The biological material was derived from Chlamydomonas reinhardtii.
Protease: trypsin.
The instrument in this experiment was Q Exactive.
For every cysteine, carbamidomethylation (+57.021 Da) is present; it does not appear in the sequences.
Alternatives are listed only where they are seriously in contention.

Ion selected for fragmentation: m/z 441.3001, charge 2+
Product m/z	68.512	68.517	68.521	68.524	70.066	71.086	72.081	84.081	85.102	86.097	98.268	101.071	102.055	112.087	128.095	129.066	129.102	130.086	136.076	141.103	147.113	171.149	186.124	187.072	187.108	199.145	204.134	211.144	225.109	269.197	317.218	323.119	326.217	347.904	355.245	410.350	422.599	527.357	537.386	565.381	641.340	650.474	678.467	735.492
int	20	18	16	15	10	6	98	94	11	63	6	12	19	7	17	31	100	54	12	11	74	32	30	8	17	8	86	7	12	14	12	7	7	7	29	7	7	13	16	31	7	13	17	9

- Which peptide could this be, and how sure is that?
  VVRPLLGK
Assignment confidence: very high

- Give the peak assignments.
  70.066 -> immonium P | 72.081 -> immonium V | 84.081 -> immonium K-NH3 | 86.097 -> immonium L/I | 112.087 -> immonium R-NH3 | 129.102 -> y1-H2O | 130.086 -> y1-NH3 | 147.113 -> y1 | 171.149 -> a2 | 186.124 -> y2-H2O | 187.108 -> y2-NH3 | 199.145 -> b2 | 204.134 -> y2 | 211.144 -> int PL | 317.218 -> y3 | 355.245 -> b3 | 527.357 -> y5 | 537.386 -> a5 | 565.381 -> b5 | 650.474 -> a6 | 678.467 -> b6 | 735.492 -> b7

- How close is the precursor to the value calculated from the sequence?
  Since the calculated m/z is 441.3002, the error works out to -0.2 ppm.

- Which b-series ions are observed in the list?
  b2, b3, b5, b6 and b7.